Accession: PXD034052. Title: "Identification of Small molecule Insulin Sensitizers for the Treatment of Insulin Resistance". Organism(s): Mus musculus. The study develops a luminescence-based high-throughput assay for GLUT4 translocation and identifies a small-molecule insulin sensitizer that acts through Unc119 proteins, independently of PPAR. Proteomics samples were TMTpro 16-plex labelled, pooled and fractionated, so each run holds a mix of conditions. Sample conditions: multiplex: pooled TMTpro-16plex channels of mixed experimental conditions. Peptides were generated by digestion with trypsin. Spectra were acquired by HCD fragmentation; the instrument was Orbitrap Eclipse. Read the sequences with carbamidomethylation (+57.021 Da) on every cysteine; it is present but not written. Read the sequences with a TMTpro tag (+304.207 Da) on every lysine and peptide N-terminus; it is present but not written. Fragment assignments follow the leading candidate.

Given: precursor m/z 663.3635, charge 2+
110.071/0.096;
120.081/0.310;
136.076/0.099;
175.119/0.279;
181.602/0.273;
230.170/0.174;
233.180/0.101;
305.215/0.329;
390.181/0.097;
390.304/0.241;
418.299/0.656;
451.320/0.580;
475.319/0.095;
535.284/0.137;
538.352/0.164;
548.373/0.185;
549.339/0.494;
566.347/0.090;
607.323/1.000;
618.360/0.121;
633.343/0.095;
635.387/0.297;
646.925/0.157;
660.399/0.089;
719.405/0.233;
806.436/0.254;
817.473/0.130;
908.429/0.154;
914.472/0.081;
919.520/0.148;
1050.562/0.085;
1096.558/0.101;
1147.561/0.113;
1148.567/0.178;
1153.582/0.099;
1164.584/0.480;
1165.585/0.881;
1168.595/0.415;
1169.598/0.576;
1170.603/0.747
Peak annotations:
175.12  y1
305.22  whole tag
390.18  y3-17
390.30  a1
418.30  b1
607.32  y5
719.41  b3
806.44  b4
908.43  y7
919.52  b5
1050.56  b6
Best match: LWDSIMTR
Match confidence: 99%
Elemental formula: C53[13C]7H97N13[15N]2O16S | Calculated monoisotopic mass: 1324.7134 Da | Explained intensity: 32% | Bond coverage: 6 of 7 | Neutral mass: 1324.712 Da